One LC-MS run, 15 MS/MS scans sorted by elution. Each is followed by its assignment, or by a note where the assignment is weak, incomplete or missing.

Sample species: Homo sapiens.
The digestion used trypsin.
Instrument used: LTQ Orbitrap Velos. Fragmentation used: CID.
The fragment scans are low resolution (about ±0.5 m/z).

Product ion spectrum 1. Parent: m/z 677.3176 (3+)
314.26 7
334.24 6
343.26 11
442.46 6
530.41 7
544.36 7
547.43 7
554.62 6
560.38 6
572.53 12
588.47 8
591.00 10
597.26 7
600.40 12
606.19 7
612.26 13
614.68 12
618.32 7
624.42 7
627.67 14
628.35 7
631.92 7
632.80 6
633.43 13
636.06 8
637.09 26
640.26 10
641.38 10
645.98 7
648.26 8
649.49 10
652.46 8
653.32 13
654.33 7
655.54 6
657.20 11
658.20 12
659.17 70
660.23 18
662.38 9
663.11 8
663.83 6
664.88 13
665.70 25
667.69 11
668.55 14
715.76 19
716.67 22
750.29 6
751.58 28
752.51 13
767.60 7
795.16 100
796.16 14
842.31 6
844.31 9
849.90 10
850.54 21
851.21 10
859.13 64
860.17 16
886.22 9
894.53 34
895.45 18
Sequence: GGQAQSAASGAEQTEKADAPR
Confidence in the match: 90%
Other candidates: n/a
Residues the ladder does not order: G1-Q3, S6-A7, A8-S9, G10-E15, K16-D18, A19-R21
Annotated peaks:
314.26 7 b(4)
334.24 6 n/a
343.26 11 y(3)
442.46 6 n/a
530.41 7 n/a
544.36 7 n/a
547.43 7 n/a
554.62 6 n/a
560.38 6 n/a
572.53 12 n/a
588.47 8 n/a
591.00 10 n/a
597.26 7 n/a
600.40 12 b(7)
606.19 7 n/a
612.26 13 n/a
614.68 12 n/a
618.32 7 n/a
624.42 7 n/a
627.67 14 n/a
628.35 7 n/a
631.92 7 n/a
632.80 6 n/a
633.43 13 n/a
636.06 8 n/a
637.09 26 y(12)²⁺
640.26 10 n/a
641.38 10 n/a
645.98 7 n/a
648.26 8 n/a
649.49 10 n/a
652.46 8 n/a
653.32 13 b(8)-H2O
654.33 7 n/a
655.54 6 n/a
657.20 11 y(6)
658.20 12 n/a
659.17 70 n/a
660.23 18 n/a
662.38 9 n/a
663.11 8 n/a
663.83 6 n/a
664.88 13 n/a
665.70 25 n/a
667.69 11 n/a
668.55 14 n/a
715.76 19 y(14)²⁺
716.67 22 n/a
750.29 6 n/a
751.58 28 y(15)²⁺ or b(16)²⁺
752.51 13 n/a
767.60 7 n/a
795.16 100 y(16)²⁺
796.16 14 n/a
842.31 6 n/a
844.31 9 b(18)²⁺
849.90 10 n/a
850.54 21 n/a
851.21 10 n/a
859.13 64 y(17)²⁺
860.17 16 n/a
886.22 9 n/a
894.53 34 y(18)²⁺
895.45 18 n/a

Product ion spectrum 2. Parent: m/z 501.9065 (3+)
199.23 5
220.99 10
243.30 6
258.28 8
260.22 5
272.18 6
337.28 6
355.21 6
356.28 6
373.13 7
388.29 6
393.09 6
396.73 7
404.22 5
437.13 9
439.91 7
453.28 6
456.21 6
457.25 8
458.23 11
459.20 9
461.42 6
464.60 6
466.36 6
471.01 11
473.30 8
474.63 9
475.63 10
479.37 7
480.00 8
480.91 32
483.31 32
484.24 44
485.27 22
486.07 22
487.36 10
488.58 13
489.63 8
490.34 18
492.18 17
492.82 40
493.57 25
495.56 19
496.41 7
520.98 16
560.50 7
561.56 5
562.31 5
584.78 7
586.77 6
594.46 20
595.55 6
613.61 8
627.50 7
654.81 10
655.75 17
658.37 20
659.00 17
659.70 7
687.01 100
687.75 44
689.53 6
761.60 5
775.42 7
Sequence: MGGAM(ox)APPM(ox)KDLPR
Confidence in the match: 99%
Other candidates: n/a
Residues the ladder does not order: G3-A4, A6-P7, M9-L12, P13-R14
Annotated peaks:
199.23 5 n/a
220.99 10 n/a
243.30 6 n/a
258.28 8 n/a
260.22 5 n/a
272.18 6 y(2)
337.28 6 n/a
355.21 6 n/a
356.28 6 n/a
373.13 7 n/a
388.29 6 n/a
393.09 6 n/a
396.73 7 n/a
404.22 5 n/a
437.13 9 y(7)²⁺
439.91 7 n/a
453.28 6 n/a
456.21 6 n/a
457.25 8 n/a
458.23 11 n/a
459.20 9 n/a
461.42 6 n/a
464.60 6 n/a
466.36 6 n/a
471.01 11 n/a
473.30 8 n/a
474.63 9 n/a
475.63 10 n/a
479.37 7 n/a
480.00 8 n/a
480.91 32 n/a
483.31 32 n/a
484.24 44 n/a
485.27 22 n/a
486.07 22 n/a
487.36 10 n/a
488.58 13 n/a
489.63 8 n/a
490.34 18 n/a
492.18 17 n/a
492.82 40 n/a
493.57 25 n/a
495.56 19 n/a
496.41 7 n/a
520.98 16 y(9)²⁺
560.50 7 n/a
561.56 5 n/a
562.31 5 n/a
584.78 7 n/a
586.77 6 n/a
594.46 20 y(10)²⁺
595.55 6 n/a
613.61 8 n/a
627.50 7 n/a
654.81 10 n/a
655.75 17 n/a
658.37 20 y(12)²⁺
659.00 17 n/a
659.70 7 n/a
687.01 100 y(13)²⁺
687.75 44 n/a
689.53 6 n/a
761.60 5 n/a
775.42 7 y(6)

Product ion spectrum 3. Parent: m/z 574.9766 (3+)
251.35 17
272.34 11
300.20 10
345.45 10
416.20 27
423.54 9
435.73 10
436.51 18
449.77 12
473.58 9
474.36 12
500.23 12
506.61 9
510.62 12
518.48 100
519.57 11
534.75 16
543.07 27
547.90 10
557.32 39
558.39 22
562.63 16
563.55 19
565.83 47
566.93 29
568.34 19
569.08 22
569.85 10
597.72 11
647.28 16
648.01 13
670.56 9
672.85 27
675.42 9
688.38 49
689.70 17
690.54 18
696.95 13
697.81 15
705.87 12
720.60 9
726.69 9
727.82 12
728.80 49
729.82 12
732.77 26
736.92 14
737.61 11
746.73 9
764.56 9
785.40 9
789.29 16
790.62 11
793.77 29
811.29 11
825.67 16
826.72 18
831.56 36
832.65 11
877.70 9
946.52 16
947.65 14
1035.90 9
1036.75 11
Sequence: HLQATHPIHWAVANK
Confidence in the match: 99%
Other candidates: n/a
Residues the ladder does not order: Q3-P7, H9-A11, V12-N14
Annotated peaks:
251.35 17 b(2)
272.34 11 n/a
300.20 10 n/a
345.45 10 n/a
416.20 27 n/a
423.54 9 n/a
435.73 10 n/a
436.51 18 n/a
449.77 12 b(8)²⁺
473.58 9 n/a
474.36 12 n/a
500.23 12 n/a
506.61 9 n/a
510.62 12 n/a
518.48 100 y(9)²⁺ or b(9)²⁺
519.57 11 n/a
534.75 16 n/a
543.07 27 n/a
547.90 10 n/a
557.32 39 n/a
558.39 22 n/a
562.63 16 n/a
563.55 19 n/a
565.83 47 n/a
566.93 29 n/a
568.34 19 n/a
569.08 22 n/a
569.85 10 n/a
597.72 11 n/a
647.28 16 b(11)²⁺
648.01 13 n/a
670.56 9 n/a
672.85 27 n/a
675.42 9 n/a
688.38 49 y(6) or b(6)
689.70 17 n/a
690.54 18 n/a
696.95 13 n/a
697.81 15 n/a
705.87 12 n/a
720.60 9 n/a
726.69 9 n/a
727.82 12 n/a
728.80 49 n/a
729.82 12 n/a
732.77 26 n/a
736.92 14 y(13)²⁺
737.61 11 n/a
746.73 9 n/a
764.56 9 n/a
785.40 9 b(7)
789.29 16 b(14)²⁺
790.62 11 n/a
793.77 29 y(14)²⁺
811.29 11 n/a
825.67 16 y(7)
826.72 18 n/a
831.56 36 n/a
832.65 11 n/a
877.70 9 n/a
946.52 16 n/a
947.65 14 n/a
1035.90 9 n/a
1036.75 11 n/a

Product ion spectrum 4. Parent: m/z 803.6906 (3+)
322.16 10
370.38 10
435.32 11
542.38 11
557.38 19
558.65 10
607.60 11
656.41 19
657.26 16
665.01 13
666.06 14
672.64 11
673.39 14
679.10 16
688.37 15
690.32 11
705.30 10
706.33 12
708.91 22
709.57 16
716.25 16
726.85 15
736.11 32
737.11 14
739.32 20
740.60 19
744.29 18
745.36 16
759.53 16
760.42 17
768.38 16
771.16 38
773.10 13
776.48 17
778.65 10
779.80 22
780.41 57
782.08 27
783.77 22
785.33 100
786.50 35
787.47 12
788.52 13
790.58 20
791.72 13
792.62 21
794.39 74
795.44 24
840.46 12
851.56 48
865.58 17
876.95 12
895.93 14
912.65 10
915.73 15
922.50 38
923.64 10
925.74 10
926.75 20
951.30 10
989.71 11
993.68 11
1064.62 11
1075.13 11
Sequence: (ac)-SDQKKEEEEEAAAAAAM(ox)ATEGGK
Confidence in the match: 90%
Other candidates: n/a
Residues the ladder does not order: S1-A11, A16-E20, G21-K23
Annotated peaks:
322.16 10 n/a
370.38 10 n/a
435.32 11 n/a
542.38 11 n/a
557.38 19 n/a
558.65 10 n/a
607.60 11 n/a
656.41 19 n/a
657.26 16 n/a
665.01 13 n/a
666.06 14 n/a
672.64 11 n/a
673.39 14 b(11)²⁺
679.10 16 n/a
688.37 15 n/a
690.32 11 n/a
705.30 10 n/a
706.33 12 n/a
708.91 22 b(12)²⁺
709.57 16 n/a
716.25 16 n/a
726.85 15 n/a
736.11 32 b(21)³⁺ or b(13)-NH3²⁺
737.11 14 n/a
739.32 20 n/a
740.60 19 n/a
744.29 18 b(13)²⁺
745.36 16 n/a
759.53 16 n/a
760.42 17 n/a
768.38 16 n/a
771.16 38 b(14)-H2O²⁺
773.10 13 n/a
776.48 17 n/a
778.65 10 n/a
779.80 22 n/a
780.41 57 y(8)
782.08 27 n/a
783.77 22 n/a
785.33 100 n/a
786.50 35 n/a
787.47 12 n/a
788.52 13 n/a
790.58 20 n/a
791.72 13 n/a
792.62 21 n/a
794.39 74 n/a
795.44 24 n/a
840.46 12 n/a
851.56 48 y(9)
865.58 17 n/a
876.95 12 n/a
895.93 14 n/a
912.65 10 n/a
915.73 15 n/a
922.50 38 y(10)
923.64 10 y(10) 13C
925.74 10 n/a
926.75 20 n/a
951.30 10 n/a
989.71 11 n/a
993.68 11 y(11)
1064.62 11 y(12)
1075.13 11 b(20)²⁺

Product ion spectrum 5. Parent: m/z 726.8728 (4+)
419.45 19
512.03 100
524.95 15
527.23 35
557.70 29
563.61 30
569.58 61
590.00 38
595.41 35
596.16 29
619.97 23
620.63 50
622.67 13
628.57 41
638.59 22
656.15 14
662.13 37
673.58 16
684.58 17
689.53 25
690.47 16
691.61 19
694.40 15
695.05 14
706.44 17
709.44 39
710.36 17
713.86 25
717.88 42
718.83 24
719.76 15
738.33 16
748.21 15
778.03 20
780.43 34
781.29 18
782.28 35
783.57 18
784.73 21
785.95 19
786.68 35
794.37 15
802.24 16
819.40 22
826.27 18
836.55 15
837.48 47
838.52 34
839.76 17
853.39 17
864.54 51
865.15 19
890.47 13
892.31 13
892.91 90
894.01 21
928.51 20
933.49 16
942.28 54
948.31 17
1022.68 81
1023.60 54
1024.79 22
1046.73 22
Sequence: ESHRDVLPDKPAPGAVNVPAAGSHLGQGK
Confidence in the match: 90%
Other candidates: n/a
Residues the ladder does not order: E1-L7, P8-D9, P11-A12, P13-N17, P19-A21, G22-K29
Annotated peaks:
419.45 19 b(7)²⁺
512.03 100 n/a
524.95 15 n/a
527.23 35 n/a
557.70 29 n/a
563.61 30 n/a
569.58 61 n/a
590.00 38 n/a
595.41 35 b(17)³⁺
596.16 29 n/a
619.97 23 n/a
620.63 50 n/a
622.67 13 n/a
628.57 41 b(18)³⁺
638.59 22 n/a
656.15 14 n/a
662.13 37 n/a
673.58 16 b(12)²⁺
684.58 17 n/a
689.53 25 n/a
690.47 16 n/a
691.61 19 n/a
694.40 15 n/a
695.05 14 n/a
706.44 17 n/a
709.44 39 n/a
710.36 17 n/a
713.86 25 n/a
717.88 42 n/a
718.83 24 n/a
719.76 15 n/a
738.33 16 n/a
748.21 15 n/a
778.03 20 n/a
780.43 34 y(17)²⁺
781.29 18 n/a
782.28 35 n/a
783.57 18 y(8)
784.73 21 n/a
785.95 19 n/a
786.68 35 n/a
794.37 15 n/a
802.24 16 n/a
819.40 22 b(7)-H2O
826.27 18 n/a
836.55 15 n/a
837.48 47 b(7)
838.52 34 n/a
839.76 17 n/a
853.39 17 n/a
864.54 51 y(19)²⁺
865.15 19 n/a
890.47 13 n/a
892.31 13 n/a
892.91 90 b(17)²⁺
894.01 21 n/a
928.51 20 y(20)²⁺
933.49 16 n/a
942.28 54 b(18)²⁺
948.31 17 n/a
1022.68 81 y(11)
1023.60 54 y(11) 13C
1024.79 22 n/a
1046.73 22 n/a

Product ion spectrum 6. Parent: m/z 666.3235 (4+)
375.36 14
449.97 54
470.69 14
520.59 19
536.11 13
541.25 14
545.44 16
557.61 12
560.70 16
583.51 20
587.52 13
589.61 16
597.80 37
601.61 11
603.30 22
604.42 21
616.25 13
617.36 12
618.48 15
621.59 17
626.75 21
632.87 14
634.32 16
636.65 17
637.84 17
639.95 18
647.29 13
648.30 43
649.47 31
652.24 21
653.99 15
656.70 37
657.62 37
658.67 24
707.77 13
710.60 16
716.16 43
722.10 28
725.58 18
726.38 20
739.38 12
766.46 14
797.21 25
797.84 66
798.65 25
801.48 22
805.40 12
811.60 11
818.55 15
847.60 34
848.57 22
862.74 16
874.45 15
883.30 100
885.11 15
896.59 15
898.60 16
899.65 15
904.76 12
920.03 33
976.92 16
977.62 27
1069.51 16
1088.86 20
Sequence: IKEEPLDDEYDKAM(ox)APQQGLLDK
Confidence in the match: 99%
Other candidates: n/a
Residues the ladder does not order: I1-L6, D11-M14, G19-L20, L21-K23
Annotated peaks:
375.36 14 y(3)
449.97 54 y(8)²⁺
470.69 14 b(8)²⁺
520.59 19 n/a
536.11 13 n/a
541.25 14 n/a
545.44 16 y(5)
557.61 12 n/a
560.70 16 n/a
583.51 20 n/a
587.52 13 n/a
589.61 16 n/a
597.80 37 n/a
601.61 11 n/a
603.30 22 n/a
604.42 21 n/a
616.25 13 n/a
617.36 12 n/a
618.48 15 n/a
621.59 17 n/a
626.75 21 n/a
632.87 14 n/a
634.32 16 n/a
636.65 17 n/a
637.84 17 n/a
639.95 18 n/a
647.29 13 n/a
648.30 43 n/a
649.47 31 n/a
652.24 21 n/a
653.99 15 n/a
656.70 37 n/a
657.62 37 n/a
658.67 24 n/a
707.77 13 n/a
710.60 16 n/a
716.16 43 y(13)²⁺
722.10 28 n/a
725.58 18 n/a
726.38 20 n/a
739.38 12 n/a
766.46 14 n/a
797.21 25 n/a
797.84 66 y(14)²⁺
798.65 25 n/a
801.48 22 y(7)
805.40 12 n/a
811.60 11 n/a
818.55 15 n/a
847.60 34 b(14)²⁺
848.57 22 n/a
862.74 16 n/a
874.45 15 n/a
883.30 100 b(15)²⁺
885.11 15 n/a
896.59 15 n/a
898.60 16 y(8)
899.65 15 n/a
904.76 12 n/a
920.03 33 n/a
976.92 16 y(17)²⁺
977.62 27 n/a
1069.51 16 b(9)
1088.86 20 n/a

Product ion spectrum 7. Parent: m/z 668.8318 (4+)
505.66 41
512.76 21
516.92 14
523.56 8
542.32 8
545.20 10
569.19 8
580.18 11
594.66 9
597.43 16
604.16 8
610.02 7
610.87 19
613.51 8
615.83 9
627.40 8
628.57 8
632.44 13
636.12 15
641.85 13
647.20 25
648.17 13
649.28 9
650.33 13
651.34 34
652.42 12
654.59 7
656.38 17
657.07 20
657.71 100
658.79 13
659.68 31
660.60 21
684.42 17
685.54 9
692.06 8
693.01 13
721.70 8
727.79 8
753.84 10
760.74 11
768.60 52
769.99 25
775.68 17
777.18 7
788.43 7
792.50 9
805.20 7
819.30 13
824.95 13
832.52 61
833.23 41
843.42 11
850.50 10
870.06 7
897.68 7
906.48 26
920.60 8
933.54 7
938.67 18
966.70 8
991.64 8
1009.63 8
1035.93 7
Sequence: RLPPEQESLSRLEQPDLSSEM(ox)SK
Confidence in the match: 90%
Other candidates: n/a
Residues the ladder does not order: R1-Q6, S8-Q14, P15-D16, S19-K23
Annotated peaks:
505.66 41 n/a
512.76 21 y(13)³⁺ or b(13)³⁺
516.92 14 n/a
523.56 8 n/a
542.32 8 n/a
545.20 10 n/a
569.19 8 n/a
580.18 11 n/a
594.66 9 n/a
597.43 16 y(5)
604.16 8 n/a
610.02 7 n/a
610.87 19 n/a
613.51 8 n/a
615.83 9 n/a
627.40 8 n/a
628.57 8 n/a
632.44 13 n/a
636.12 15 n/a
641.85 13 n/a
647.20 25 n/a
648.17 13 n/a
649.28 9 n/a
650.33 13 n/a
651.34 34 y(17)³⁺
652.42 12 n/a
654.59 7 n/a
656.38 17 n/a
657.07 20 n/a
657.71 100 n/a
658.79 13 n/a
659.68 31 n/a
660.60 21 n/a
684.42 17 y(6)
685.54 9 y(6) 13C
692.06 8 n/a
693.01 13 n/a
721.70 8 n/a
727.79 8 n/a
753.84 10 n/a
760.74 11 n/a
768.60 52 y(13)²⁺ or b(13)²⁺
769.99 25 n/a
775.68 17 n/a
777.18 7 n/a
788.43 7 n/a
792.50 9 n/a
805.20 7 n/a
819.30 13 n/a
824.95 13 n/a
832.52 61 b(14)²⁺
833.23 41 n/a
843.42 11 n/a
850.50 10 b(7)
870.06 7 n/a
897.68 7 n/a
906.48 26 n/a
920.60 8 n/a
933.54 7 n/a
938.67 18 b(16)²⁺
966.70 8 n/a
991.64 8 n/a
1009.63 8 y(9)
1035.93 7 n/a

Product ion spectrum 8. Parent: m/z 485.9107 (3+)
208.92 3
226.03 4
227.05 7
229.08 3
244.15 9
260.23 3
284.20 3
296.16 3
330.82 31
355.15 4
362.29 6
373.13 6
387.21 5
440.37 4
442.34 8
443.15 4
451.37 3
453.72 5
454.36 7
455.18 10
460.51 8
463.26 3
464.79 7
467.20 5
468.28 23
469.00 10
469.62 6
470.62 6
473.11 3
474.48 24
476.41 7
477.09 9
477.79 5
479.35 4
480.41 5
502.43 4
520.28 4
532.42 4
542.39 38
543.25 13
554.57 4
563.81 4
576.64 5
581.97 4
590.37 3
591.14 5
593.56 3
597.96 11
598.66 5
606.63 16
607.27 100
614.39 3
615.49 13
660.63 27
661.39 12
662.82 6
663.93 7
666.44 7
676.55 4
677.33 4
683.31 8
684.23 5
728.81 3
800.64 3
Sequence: no peptide assigned

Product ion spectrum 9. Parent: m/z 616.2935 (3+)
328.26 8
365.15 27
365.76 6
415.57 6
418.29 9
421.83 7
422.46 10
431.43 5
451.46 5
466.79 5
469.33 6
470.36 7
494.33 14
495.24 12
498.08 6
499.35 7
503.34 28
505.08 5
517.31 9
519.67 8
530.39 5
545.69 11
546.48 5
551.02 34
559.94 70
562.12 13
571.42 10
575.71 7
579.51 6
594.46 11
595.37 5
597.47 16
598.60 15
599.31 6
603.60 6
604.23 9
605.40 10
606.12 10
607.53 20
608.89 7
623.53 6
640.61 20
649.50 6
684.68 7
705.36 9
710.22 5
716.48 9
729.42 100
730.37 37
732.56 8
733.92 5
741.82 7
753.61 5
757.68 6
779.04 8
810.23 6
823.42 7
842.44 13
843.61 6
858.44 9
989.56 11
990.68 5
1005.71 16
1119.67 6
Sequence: LRGEDTWM(ox)LPDVNER
Confidence in the match: 90%
Other candidates: n/a
Residues the ladder does not order: L1-D5, T6-W7, P10-D11, N13-R15
Annotated peaks:
328.26 8 n/a
365.15 27 y(6)²⁺
365.76 6 n/a
415.57 6 n/a
418.29 9 y(3)
421.83 7 y(7)²⁺
422.46 10 n/a
431.43 5 n/a
451.46 5 n/a
466.79 5 n/a
469.33 6 n/a
470.36 7 n/a
494.33 14 b(8)-H2O²⁺
495.24 12 n/a
498.08 6 n/a
499.35 7 y(4)-H2O
503.34 28 b(8)²⁺
505.08 5 n/a
517.31 9 y(4)
519.67 8 n/a
530.39 5 n/a
545.69 11 n/a
546.48 5 n/a
551.02 34 b(9)-H2O²⁺
559.94 70 b(9)²⁺
562.12 13 n/a
571.42 10 b(5)
575.71 7 n/a
579.51 6 n/a
594.46 11 n/a
595.37 5 n/a
597.47 16 n/a
598.60 15 n/a
599.31 6 n/a
603.60 6 n/a
604.23 9 n/a
605.40 10 n/a
606.12 10 n/a
607.53 20 n/a
608.89 7 n/a
623.53 6 n/a
640.61 20 n/a
649.50 6 n/a
684.68 7 n/a
705.36 9 n/a
710.22 5 n/a
716.48 9 n/a
729.42 100 y(6)
730.37 37 y(6) 13C
732.56 8 n/a
733.92 5 n/a
741.82 7 n/a
753.61 5 n/a
757.68 6 n/a
779.04 8 n/a
810.23 6 n/a
823.42 7 n/a
842.44 13 y(7)
843.61 6 y(7) 13C
858.44 9 b(7)
989.56 11 y(8)
990.68 5 y(8) 13C
1005.71 16 n/a
1119.67 6 n/a

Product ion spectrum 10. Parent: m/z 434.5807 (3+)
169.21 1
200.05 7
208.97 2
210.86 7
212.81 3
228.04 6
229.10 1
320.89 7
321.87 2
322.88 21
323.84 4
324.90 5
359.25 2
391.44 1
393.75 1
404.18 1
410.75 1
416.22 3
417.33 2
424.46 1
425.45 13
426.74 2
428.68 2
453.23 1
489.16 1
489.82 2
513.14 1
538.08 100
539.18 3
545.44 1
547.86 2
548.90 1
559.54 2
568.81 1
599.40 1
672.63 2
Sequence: no confident match

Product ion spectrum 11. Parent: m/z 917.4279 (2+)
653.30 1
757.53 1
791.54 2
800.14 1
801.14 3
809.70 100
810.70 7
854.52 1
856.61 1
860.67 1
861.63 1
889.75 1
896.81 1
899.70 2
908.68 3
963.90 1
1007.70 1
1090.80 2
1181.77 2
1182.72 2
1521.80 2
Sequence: SEPPLESSFNNLETNR
Confidence in the match: 90%
Other candidates: n/a
Residues the ladder does not order: S1-E2, P3-E6, S7-R16
Annotated peaks:
653.30 1 n/a
757.53 1 n/a
791.54 2 n/a
800.14 1 n/a
801.14 3 n/a
809.70 100 y(14)²⁺
810.70 7 n/a
854.52 1 n/a
856.61 1 n/a
860.67 1 n/a
861.63 1 n/a
889.75 1 n/a
896.81 1 n/a
899.70 2 n/a
908.68 3 parent-H2O²⁺
963.90 1 n/a
1007.70 1 n/a
1090.80 2 n/a
1181.77 2 y(10)
1182.72 2 n/a
1521.80 2 n/a

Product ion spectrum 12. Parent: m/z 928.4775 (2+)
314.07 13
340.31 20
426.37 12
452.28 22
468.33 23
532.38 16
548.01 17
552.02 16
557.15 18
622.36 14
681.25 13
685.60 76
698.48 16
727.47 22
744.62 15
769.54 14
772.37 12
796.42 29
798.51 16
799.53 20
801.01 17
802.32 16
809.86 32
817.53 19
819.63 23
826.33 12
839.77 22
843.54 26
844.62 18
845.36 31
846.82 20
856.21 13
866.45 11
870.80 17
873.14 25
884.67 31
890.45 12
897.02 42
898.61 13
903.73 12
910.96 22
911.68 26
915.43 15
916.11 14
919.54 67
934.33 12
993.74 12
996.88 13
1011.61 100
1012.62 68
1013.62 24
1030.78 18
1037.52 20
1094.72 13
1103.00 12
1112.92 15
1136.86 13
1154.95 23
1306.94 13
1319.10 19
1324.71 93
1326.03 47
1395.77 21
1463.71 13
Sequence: LSLM(ox)APDTPAGTPLSGVGR
Confidence in the match: 90%
Other candidates: n/a
Residues the ladder does not order: L1-M4, P6-D7, P9-A10, G11-T12, P13-R19
Annotated peaks:
314.07 13 n/a
340.31 20 n/a
426.37 12 n/a
452.28 22 n/a
468.33 23 n/a
532.38 16 b(5)
548.01 17 n/a
552.02 16 n/a
557.15 18 y(12)²⁺
622.36 14 n/a
681.25 13 n/a
685.60 76 y(7)
698.48 16 y(15)²⁺
727.47 22 n/a
744.62 15 n/a
769.54 14 n/a
772.37 12 n/a
796.42 29 n/a
798.51 16 n/a
799.53 20 n/a
801.01 17 n/a
802.32 16 n/a
809.86 32 n/a
817.53 19 a(8)
819.63 23 n/a
826.33 12 n/a
839.77 22 n/a
843.54 26 y(9)
844.62 18 y(9) 13C
845.36 31 b(8)
846.82 20 n/a
856.21 13 n/a
866.45 11 n/a
870.80 17 n/a
873.14 25 n/a
884.67 31 n/a
890.45 12 n/a
897.02 42 n/a
898.61 13 n/a
903.73 12 n/a
910.96 22 n/a
911.68 26 n/a
915.43 15 n/a
916.11 14 n/a
919.54 67 parent-H2O²⁺
934.33 12 n/a
993.74 12 n/a
996.88 13 n/a
1011.61 100 y(11)
1012.62 68 y(11) 13C
1013.62 24 n/a
1030.78 18 n/a
1037.52 20 n/a
1094.72 13 n/a
1103.00 12 n/a
1112.92 15 n/a
1136.86 13 n/a
1154.95 23 n/a
1306.94 13 n/a
1319.10 19 n/a
1324.71 93 y(14)
1326.03 47 n/a
1395.77 21 y(15)
1463.71 13 n/a

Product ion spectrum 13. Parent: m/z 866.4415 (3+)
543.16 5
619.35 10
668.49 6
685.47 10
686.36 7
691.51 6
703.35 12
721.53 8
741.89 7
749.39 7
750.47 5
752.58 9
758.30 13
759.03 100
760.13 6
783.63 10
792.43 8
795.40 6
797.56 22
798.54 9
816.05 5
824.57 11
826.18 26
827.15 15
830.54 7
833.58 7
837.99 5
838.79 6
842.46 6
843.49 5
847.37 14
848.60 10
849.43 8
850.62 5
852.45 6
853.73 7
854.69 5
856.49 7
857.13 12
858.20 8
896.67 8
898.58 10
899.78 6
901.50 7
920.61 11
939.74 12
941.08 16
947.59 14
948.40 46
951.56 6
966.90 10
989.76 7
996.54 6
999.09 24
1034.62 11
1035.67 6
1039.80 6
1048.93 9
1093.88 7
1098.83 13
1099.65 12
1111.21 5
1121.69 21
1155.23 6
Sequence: TNSAEVTPPVLSVM(ox)GEATPVSIEPR
Confidence in the match: 90%
Other candidates: n/a
Residues the ladder does not order: T1-T7, P8-V10, L11-G15, E16-A17, P19-R25
Annotated peaks:
543.16 5 n/a
619.35 10 n/a
668.49 6 n/a
685.47 10 b(7)-H2O
686.36 7 n/a
691.51 6 n/a
703.35 12 b(7)
721.53 8 n/a
741.89 7 n/a
749.39 7 n/a
750.47 5 n/a
752.58 9 n/a
758.30 13 n/a
759.03 100 n/a
760.13 6 n/a
783.63 10 n/a
792.43 8 n/a
795.40 6 n/a
797.56 22 y(7)
798.54 9 y(7) 13C
816.05 5 n/a
824.57 11 n/a
826.18 26 n/a
827.15 15 n/a
830.54 7 n/a
833.58 7 n/a
837.99 5 n/a
838.79 6 n/a
842.46 6 n/a
843.49 5 n/a
847.37 14 n/a
848.60 10 n/a
849.43 8 n/a
850.62 5 n/a
852.45 6 n/a
853.73 7 n/a
854.69 5 n/a
856.49 7 n/a
857.13 12 n/a
858.20 8 n/a
896.67 8 n/a
898.58 10 y(8)
899.78 6 n/a
901.50 7 n/a
920.61 11 n/a
939.74 12 n/a
941.08 16 n/a
947.59 14 n/a
948.40 46 y(18)²⁺
951.56 6 y(9)-H2O
966.90 10 n/a
989.76 7 n/a
996.54 6 b(10)
999.09 24 n/a
1034.62 11 n/a
1035.67 6 n/a
1039.80 6 n/a
1048.93 9 n/a
1093.88 7 n/a
1098.83 13 y(10)
1099.65 12 n/a
1111.21 5 n/a
1121.69 21 n/a
1155.23 6 n/a

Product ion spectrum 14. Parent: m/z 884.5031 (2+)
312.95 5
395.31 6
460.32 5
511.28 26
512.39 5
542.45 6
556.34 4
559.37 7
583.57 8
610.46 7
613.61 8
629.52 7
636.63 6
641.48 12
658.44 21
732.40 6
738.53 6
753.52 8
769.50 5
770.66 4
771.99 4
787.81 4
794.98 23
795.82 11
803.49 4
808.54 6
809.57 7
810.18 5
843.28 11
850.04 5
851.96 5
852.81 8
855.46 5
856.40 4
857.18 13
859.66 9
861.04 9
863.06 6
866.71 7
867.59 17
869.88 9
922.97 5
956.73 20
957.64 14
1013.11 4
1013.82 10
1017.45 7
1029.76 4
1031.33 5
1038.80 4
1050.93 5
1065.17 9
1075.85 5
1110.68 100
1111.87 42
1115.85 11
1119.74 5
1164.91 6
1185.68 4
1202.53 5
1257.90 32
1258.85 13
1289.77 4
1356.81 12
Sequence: NVVVVFPPGEM(ox)PIILK
Confidence in the match: 99%
Other candidates: n/a
Residues the ladder does not order: N1-V4, P12-K16
Annotated peaks:
312.95 5 n/a
395.31 6 b(4)-NH3
460.32 5 n/a
511.28 26 b(5)
512.39 5 b(5) 13C
542.45 6 n/a
556.34 4 n/a
559.37 7 n/a
583.57 8 y(5)
610.46 7 n/a
613.61 8 n/a
629.52 7 y(11)²⁺
636.63 6 n/a
641.48 12 b(6)-NH3
658.44 21 b(6)
732.40 6 n/a
738.53 6 b(7)-NH3
753.52 8 n/a
769.50 5 n/a
770.66 4 n/a
771.99 4 n/a
787.81 4 n/a
794.98 23 n/a
795.82 11 n/a
803.49 4 n/a
808.54 6 n/a
809.57 7 n/a
810.18 5 n/a
843.28 11 n/a
850.04 5 n/a
851.96 5 n/a
852.81 8 b(8)
855.46 5 n/a
856.40 4 n/a
857.18 13 n/a
859.66 9 y(7)
861.04 9 n/a
863.06 6 n/a
866.71 7 n/a
867.59 17 n/a
869.88 9 n/a
922.97 5 n/a
956.73 20 n/a
957.64 14 n/a
1013.11 4 n/a
1013.82 10 y(9)
1017.45 7 n/a
1029.76 4 n/a
1031.33 5 n/a
1038.80 4 b(10)
1050.93 5 n/a
1065.17 9 n/a
1075.85 5 n/a
1110.68 100 y(10)
1111.87 42 y(10) 13C
1115.85 11 n/a
1119.74 5 n/a
1164.91 6 n/a
1185.68 4 b(11)
1202.53 5 n/a
1257.90 32 y(11)
1258.85 13 y(11) 13C
1289.77 4 n/a
1356.81 12 y(12)

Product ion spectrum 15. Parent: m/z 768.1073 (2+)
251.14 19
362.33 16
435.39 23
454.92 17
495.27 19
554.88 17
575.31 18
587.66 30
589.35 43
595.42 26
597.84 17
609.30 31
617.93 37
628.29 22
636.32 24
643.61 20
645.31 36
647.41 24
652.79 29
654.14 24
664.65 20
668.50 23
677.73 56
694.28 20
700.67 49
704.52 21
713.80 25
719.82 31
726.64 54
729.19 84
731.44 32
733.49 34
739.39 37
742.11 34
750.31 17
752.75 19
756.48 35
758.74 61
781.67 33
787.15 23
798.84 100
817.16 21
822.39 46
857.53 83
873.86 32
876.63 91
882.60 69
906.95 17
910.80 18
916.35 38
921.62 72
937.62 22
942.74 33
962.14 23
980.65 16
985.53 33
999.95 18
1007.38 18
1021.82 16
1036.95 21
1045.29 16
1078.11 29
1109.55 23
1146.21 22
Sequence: no reliable match